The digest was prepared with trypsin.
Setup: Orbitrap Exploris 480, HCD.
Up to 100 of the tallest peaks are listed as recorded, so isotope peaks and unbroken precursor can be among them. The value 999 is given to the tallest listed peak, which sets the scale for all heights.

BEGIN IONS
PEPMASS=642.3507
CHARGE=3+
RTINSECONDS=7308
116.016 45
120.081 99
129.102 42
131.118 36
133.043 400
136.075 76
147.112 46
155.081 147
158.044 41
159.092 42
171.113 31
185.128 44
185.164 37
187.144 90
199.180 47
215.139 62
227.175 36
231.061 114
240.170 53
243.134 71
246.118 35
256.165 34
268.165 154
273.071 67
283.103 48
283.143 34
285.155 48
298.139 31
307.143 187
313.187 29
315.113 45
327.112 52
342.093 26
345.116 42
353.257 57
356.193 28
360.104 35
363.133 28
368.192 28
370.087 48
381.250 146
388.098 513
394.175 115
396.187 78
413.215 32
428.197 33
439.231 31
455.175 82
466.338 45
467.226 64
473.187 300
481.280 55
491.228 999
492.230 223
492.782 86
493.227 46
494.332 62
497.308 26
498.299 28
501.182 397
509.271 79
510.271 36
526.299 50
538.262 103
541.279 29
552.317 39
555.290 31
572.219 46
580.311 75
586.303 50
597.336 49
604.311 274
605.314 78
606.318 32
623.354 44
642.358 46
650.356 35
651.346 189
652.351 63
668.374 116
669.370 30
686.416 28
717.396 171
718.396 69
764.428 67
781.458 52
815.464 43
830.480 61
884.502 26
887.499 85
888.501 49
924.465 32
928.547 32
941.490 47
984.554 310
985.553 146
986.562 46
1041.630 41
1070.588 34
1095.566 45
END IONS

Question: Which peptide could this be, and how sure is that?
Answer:
1. LGNAGIAALC(cam)PGLLLPSC(cam)K [99%]

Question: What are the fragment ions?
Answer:
  129.102 y(1)-H2O
  133.043 Imm-C(cam)
  147.112 y(1)
  155.081 PG internal
  171.113 b(2)
  185.128 IA internal
  199.180 LL-CO internal
  227.175 LL internal
  246.118 y(4)^2
  256.165 IAA internal
  268.165 PGL internal
  285.155 b(3)
  307.143 y(2)
  313.187 AGIA internal
  315.113 C(cam)PG internal
  356.193 b(4)
  381.250 PGLL internal
  394.175 y(3)
  396.187 b(5)-NH3
  413.215 b(5)
  428.197 LC(cam)PG internal
  491.228 y(4)
  492.230 y(4) isotope
  492.782 y(9)^2
  494.332 PGLLL internal
  509.271 b(6)-NH3
  510.271 b(6)-NH3 isotope
  526.299 b(6)
  580.311 b(7)-NH3
  586.303 y(5)-H2O
  597.336 b(7)
  604.311 y(5)
  605.314 y(5) isotope
  606.318 y(5) 2nd isotope
  650.356 b(8)-H2O
  651.346 b(8)-NH3
  652.351 b(8)-NH3 isotope
  668.374 b(8)
  717.396 y(6)
  718.396 y(6) isotope
  764.428 b(9)-NH3
  781.458 b(9)
  830.480 y(7)
  887.499 y(8)
  888.501 y(8) isotope
  924.465 b(10)-NH3
  941.490 b(10)
  984.554 y(9)
  985.553 y(9) isotope
  986.562 y(9) 2nd isotope
  1095.566 b(12)
Likely co-fragmented peptide: IELLEDALVLR (2+, m/z 642.38): b(2) 243.134, y(6) 686.416, y(7) 815.464, y(8) 928.547, y(9) 1041.630